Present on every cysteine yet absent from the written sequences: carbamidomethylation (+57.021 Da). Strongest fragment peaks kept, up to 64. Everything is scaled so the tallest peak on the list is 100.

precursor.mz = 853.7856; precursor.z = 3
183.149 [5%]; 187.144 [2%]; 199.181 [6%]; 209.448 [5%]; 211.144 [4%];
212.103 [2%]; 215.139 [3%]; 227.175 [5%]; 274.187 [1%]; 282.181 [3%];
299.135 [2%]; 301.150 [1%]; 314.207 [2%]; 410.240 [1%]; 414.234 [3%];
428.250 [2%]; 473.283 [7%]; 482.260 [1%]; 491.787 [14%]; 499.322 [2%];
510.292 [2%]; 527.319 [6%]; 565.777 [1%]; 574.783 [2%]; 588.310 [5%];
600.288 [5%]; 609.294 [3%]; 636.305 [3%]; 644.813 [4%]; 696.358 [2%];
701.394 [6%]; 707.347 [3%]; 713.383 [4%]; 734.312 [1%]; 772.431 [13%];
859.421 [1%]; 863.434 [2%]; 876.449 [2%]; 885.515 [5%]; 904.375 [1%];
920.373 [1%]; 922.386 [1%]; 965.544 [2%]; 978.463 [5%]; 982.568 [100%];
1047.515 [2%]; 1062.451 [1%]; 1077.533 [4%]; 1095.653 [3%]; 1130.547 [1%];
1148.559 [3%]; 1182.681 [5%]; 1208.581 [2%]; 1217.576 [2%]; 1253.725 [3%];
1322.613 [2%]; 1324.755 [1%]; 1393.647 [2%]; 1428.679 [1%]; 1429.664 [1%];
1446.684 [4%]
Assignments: 274.19 y(2) | 473.28 y(4) | 588.31 y(5) | 701.39 y(6) | 772.43 y(7) | 885.52 y(8) | 982.57 y(9) | 491.79 y(9)++ | 1095.65 y(10) | 1182.68 y(11) | 1253.73 y(12) | 1324.76 y(13) | 227.18 b(2) | 314.21 b(3) | 428.25 b(4) | 527.32 b(5) | 713.38 b(7) | 876.45 b(8) | 1047.52 b(10) | 1148.56 b(11) | 965.54 y(9)-NH3 | 410.24 b(4)-H2O | 510.29 b(5)-NH3 | 696.36 b(7)-NH3 | 859.42 b(8)-NH3 | 1130.55 b(11)-H2O | 1217.58 b(12)-H2O | 1446.68 b(15)-H2O | 199.18 a(2) | 499.32 a(5) | 183.15 int IP-CO | 211.14 int IP | 282.18 int PLA | 301.15 int SNV | 414.23 int ISNV
ID: IISNVGEYGNTSAASIPLALDQAVR
Confidence: 99%
Elemental formula: C111H183N31O38
Calculated monoisotopic mass: 2558.3340 Da
Mass error: +0.4 ppm
Source protein: Beta-ketoacyl-[acyl-carrier-protein] synthase III (fabH, P73951)
Residues: 278-302
Organism: Synechocystis sp.
Residues the ladder does not order: G6-E7, G9-N10, Q22-A23, V24-R25

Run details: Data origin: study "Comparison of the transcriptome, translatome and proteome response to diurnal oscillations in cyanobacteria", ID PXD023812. The sample analysed here came from Synechocystis sp. PCC 6803 substr. GT-I. The sample: strain: PCC 6803 substrain GT-I; material: cells; medium: BG-11; setting: turbidostat photobioreactor, artificial day-night light regime, 7% CO2. Digestion: trypsin. Acquisition details: instrument Q Exactive HF, fragmentation HCD.